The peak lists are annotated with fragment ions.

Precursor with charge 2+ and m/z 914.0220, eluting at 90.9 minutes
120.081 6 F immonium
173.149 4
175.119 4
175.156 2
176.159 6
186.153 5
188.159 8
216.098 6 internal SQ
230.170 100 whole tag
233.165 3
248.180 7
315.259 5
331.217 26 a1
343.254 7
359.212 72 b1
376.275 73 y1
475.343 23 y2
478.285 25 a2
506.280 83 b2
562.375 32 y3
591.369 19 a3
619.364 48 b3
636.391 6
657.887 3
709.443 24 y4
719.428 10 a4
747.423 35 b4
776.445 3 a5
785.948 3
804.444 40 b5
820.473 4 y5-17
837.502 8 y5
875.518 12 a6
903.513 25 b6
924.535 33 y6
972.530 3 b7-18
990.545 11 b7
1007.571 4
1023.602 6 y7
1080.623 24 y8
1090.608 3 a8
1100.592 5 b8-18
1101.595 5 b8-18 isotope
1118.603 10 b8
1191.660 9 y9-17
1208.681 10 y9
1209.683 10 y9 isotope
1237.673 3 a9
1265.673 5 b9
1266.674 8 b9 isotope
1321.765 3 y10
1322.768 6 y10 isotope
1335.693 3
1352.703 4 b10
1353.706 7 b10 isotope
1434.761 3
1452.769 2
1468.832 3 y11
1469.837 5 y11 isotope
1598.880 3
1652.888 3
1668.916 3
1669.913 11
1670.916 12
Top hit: (+229.16)-EFIQGVSQFSVK(+229.16) (almost certain, 99%)
PTMs: a TMT 6/10/11-plex tag on the N-terminus and a TMT 6/10/11-plex tag on K12 | Elemental formula: C79[13C]8H137N17[15N]2O23 | Calculated monoisotopic mass: 1826.0344 Da | Backbone bonds with an ion: 11 of 11 | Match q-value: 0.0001 | Protein match: Calcineurin subunit B type 2 (CanB2, Q24214) | Residues: 74-85 | Organism: Drosophila melanogaster

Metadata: Biological source: Drosophila melanogaster. The sample: run type: fraction series; strain: w1118; material: thorax (skeletal muscle), male; mixed conditions: age 1 week and 8 weeks; fraction: 6. Proteolysis was carried out with trypsin. Acquisition details: instrument Orbitrap Fusion, fragmentation HCD.